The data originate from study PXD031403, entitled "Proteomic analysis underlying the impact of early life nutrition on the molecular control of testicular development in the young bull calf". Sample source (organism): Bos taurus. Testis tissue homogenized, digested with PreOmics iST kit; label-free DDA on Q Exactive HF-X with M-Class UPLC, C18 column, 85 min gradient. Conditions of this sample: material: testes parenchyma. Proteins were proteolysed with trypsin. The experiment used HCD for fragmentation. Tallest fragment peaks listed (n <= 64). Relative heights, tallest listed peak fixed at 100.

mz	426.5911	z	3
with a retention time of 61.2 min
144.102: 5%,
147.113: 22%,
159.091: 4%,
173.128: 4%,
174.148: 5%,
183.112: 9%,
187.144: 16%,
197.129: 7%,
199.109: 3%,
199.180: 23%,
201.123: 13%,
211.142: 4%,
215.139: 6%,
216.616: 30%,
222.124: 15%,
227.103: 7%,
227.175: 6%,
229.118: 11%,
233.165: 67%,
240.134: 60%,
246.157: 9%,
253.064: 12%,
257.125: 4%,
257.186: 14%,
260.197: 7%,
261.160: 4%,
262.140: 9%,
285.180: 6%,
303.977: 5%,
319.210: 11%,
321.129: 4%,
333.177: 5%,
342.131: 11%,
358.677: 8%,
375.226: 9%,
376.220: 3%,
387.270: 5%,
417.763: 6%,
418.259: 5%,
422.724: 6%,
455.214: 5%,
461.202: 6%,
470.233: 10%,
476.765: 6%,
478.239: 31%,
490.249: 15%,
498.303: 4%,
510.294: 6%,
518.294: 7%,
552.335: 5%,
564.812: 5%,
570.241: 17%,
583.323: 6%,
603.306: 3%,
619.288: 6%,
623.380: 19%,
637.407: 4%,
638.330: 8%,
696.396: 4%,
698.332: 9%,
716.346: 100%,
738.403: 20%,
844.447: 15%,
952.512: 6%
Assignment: LIVGAQLIHADK
Probability correct: 90%
Other contenders: none
Modifications: none | Elemental formula: C58H100N16O16 | Theoretical neutral mass: 1276.7503 Da | Bond coverage: 8 of 11 | Taxon: Bos taurus | Cleavage: one end was not made by the enzyme | Order not fixed by the main ion series: G4-Q6
Assignments:
144.102: 5% <?>,
147.113: 22% <y1+>,
159.091: 4% <?>,
173.128: 4% <?>,
174.148: 5% <?>,
183.112: 9% <?>,
187.144: 16% <?>,
197.129: 7% <?>,
199.109: 3% <?>,
199.180: 23% <a2+>,
201.123: 13% <?>,
211.142: 4% <?>,
215.139: 6% <?>,
216.616: 30% <?>,
222.124: 15% <?>,
227.103: 7% <?>,
227.175: 6% <b2+>,
229.118: 11% <?>,
233.165: 67% <?>,
240.134: 60% <?>,
246.157: 9% <?>,
253.064: 12% <?>,
257.125: 4% <?>,
257.186: 14% <?>,
260.197: 7% <?>,
261.160: 4% <?>,
262.140: 9% <y2+>,
285.180: 6% <?>,
303.977: 5% <?>,
319.210: 11% <?>,
321.129: 4% <?>,
333.177: 5% <y3+>,
342.131: 11% <?>,
358.677: 8% <?>,
375.226: 9% <?>,
376.220: 3% <?>,
387.270: 5% <?>,
417.763: 6% <?>,
418.259: 5% <?>,
422.724: 6% <?>,
455.214: 5% <?>,
461.202: 6% <?>,
470.233: 10% <y4+>,
476.765: 6% <y9++>,
478.239: 31% <?>,
490.249: 15% <?>,
498.303: 4% <?>,
510.294: 6% <?>,
518.294: 7% <?>,
552.335: 5% <?>,
564.812: 5% <?>,
570.241: 17% <?>,
583.323: 6% <y5+>,
603.306: 3% <?>,
619.288: 6% <?>,
623.380: 19% <?>,
637.407: 4% <?>,
638.330: 8% <?>,
696.396: 4% <y6+>,
698.332: 9% <?>,
716.346: 100% <?>,
738.403: 20% <?>,
844.447: 15% <?>,
952.512: 6% <y9+>